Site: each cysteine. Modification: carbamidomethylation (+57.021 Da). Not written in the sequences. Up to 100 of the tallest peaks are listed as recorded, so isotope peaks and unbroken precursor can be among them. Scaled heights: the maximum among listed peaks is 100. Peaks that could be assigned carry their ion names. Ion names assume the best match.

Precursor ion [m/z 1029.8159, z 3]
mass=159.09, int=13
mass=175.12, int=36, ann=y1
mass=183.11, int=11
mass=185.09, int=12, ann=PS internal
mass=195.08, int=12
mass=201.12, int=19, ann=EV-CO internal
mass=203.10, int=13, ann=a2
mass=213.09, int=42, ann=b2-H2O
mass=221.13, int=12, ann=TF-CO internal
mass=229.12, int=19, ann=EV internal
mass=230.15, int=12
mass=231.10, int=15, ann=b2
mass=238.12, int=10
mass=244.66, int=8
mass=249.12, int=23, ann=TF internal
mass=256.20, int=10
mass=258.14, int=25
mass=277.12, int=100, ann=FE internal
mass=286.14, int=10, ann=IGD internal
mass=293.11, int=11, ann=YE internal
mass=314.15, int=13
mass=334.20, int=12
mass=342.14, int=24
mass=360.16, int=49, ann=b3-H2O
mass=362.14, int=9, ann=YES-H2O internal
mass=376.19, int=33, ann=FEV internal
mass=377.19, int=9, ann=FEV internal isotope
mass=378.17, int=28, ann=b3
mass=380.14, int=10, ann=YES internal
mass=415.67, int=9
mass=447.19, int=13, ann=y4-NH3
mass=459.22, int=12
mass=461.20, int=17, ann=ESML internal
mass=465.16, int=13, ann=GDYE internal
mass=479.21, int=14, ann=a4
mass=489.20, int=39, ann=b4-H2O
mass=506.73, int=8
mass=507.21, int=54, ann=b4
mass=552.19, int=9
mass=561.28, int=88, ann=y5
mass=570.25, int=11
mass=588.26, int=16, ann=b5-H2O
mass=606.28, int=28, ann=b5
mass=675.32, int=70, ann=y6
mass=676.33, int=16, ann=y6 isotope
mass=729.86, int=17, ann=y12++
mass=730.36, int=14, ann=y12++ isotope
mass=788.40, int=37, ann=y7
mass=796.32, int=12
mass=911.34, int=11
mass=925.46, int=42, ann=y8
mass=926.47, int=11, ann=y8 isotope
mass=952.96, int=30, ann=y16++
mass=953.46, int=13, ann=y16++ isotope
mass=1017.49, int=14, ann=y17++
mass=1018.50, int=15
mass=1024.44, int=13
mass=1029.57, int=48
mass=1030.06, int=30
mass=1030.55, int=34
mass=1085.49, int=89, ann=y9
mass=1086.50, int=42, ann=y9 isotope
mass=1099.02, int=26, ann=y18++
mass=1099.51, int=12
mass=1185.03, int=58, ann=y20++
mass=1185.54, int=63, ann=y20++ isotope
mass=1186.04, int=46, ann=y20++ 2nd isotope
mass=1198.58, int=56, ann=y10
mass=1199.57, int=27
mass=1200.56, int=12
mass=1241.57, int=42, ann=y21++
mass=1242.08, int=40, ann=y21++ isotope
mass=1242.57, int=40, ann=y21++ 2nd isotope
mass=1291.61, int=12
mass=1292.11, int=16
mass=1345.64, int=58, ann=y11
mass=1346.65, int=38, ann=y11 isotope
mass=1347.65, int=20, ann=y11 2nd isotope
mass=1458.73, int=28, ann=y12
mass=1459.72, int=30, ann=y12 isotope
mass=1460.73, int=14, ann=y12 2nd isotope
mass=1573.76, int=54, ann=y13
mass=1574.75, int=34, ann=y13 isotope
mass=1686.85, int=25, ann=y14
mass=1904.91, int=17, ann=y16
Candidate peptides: {"ETFEVIGDYESMLDLFICHLNPSAMR": "99%"}
Formula: C136H207N33O43S3; Calculated mass: 3086.4188 Da; Precursor error: +2.3 ppm; Share of listed intensity explained: 80%; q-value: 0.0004; Order not shown by the fragments: E1-T2, G7-D8, S11-M12, P22-M25

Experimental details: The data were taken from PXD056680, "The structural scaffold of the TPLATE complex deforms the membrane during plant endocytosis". Sample: Arabidopsis thaliana. Purified TPLATE complex crosslinked with DSSO in solution, reduced, alkylated, Trypsin/LysC digested; nanoLC on 50 cm μPAC C18 column, Orbitrap Fusion Lumos data-dependent acquisition with stepped HCD. Enzyme: trypsin.